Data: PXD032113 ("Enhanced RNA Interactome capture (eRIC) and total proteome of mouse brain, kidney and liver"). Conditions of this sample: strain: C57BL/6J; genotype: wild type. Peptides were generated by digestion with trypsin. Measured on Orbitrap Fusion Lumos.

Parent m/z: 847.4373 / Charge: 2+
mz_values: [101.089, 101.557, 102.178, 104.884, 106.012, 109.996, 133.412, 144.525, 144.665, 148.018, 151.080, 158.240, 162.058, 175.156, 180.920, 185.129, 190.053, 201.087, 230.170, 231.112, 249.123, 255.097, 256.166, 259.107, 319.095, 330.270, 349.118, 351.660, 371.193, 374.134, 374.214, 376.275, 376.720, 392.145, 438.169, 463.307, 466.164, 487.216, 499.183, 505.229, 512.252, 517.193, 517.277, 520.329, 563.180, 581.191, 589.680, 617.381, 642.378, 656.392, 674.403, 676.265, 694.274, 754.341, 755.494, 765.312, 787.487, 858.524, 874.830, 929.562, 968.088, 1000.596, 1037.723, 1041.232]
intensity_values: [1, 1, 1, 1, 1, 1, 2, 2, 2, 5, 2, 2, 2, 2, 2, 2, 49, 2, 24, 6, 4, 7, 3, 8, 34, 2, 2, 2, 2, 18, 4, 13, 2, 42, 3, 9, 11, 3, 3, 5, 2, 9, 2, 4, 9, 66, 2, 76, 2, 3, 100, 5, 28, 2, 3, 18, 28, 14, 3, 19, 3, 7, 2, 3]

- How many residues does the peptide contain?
  Residue count: 14.

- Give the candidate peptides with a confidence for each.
  (ac)-M(ox)EFDLAAALGPGSK(tmt)
Chance of being right: 99%
Competing matches: none in contention

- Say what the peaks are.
  y1 = 376.275, y2 = 463.307, y3 = 520.329, y4 = 617.381, y5 = 674.403, y6 = 787.487, y7 = 858.524, y8 = 929.562, y9 = 1000.596, b1 = 190.053, b2 = 319.095, b3 = 466.164, b4 = 581.191, b5 = 694.274, b6 = 765.312, y5-H2O = 656.392, b2-CH4SO = 255.097, b4-CH4SO = 517.193, b4-H2O = 563.180, b5-H2O = 676.265, a1 = 162.058, a3 = 438.169, internal LA = 185.129, internal LAA = 256.166, internal DLAA = 371.193, internal EFD-H2O = 374.134, internal EFD = 392.145, internal EFDL = 505.229, tag ion = 230.170

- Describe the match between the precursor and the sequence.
  Calculation gives m/z 847.4371, hence an error of +0.3 ppm.

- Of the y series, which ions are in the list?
  y1, y2, y3, y4, y5, y6, y7, y8 and y9.